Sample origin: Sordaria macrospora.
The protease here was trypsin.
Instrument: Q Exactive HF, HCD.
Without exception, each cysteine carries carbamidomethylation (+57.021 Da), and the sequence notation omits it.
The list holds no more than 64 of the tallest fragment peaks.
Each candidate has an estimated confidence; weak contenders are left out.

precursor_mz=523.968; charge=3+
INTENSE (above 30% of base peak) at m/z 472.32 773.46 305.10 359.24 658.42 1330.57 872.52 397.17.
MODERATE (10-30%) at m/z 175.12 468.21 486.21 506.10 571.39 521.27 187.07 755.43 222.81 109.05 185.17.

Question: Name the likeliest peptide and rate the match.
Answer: EGIDAVIVDSVLAIR
Est. probability: 99%

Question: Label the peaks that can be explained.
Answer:
472.32	y4
773.46	y7
359.24	y3
658.42	y6
872.52	y8
397.17	b4-H2O
175.12	y1
468.21	b5-H2O
486.21	b5
571.39	y5
187.07	b2
755.43	y7-H2O